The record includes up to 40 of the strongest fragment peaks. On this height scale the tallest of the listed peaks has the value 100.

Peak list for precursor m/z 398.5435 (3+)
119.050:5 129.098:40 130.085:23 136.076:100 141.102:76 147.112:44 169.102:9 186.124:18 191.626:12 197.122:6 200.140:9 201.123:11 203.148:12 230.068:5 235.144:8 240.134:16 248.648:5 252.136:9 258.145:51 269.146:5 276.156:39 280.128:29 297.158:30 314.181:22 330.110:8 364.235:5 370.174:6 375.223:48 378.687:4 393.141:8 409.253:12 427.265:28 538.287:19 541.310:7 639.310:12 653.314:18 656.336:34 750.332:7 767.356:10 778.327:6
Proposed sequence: (+57.02)-KQINDYVEK - tentative, 60%; or K(+57.02)QINDYVEK - speculative, 30%
Organism: Homo sapiens
Observed mass: 1192.609 Da
Fragment annotation (first sequence): 136.076 imm Y; 258.145 y_2-H2O; 375.223 y_3; 147.112 y_1; 276.156 y_2; 656.336 b_5; 297.158 b_2-NH3; 427.265 b_3; 130.085 y_1-NH3; 314.181 b_2; 538.287 y_4; 653.314 y_5; 186.124 b_1; 639.310 b_5-NH3; 409.253 b_3-H2O; 767.356 y_6; 393.141 int. NDY; 750.332 y_6-NH3; 541.310 b_4

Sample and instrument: The sample material stems from Homo sapiens. Proteolysis was carried out with trypsin. Spectrometer: Orbitrap Exploris 480.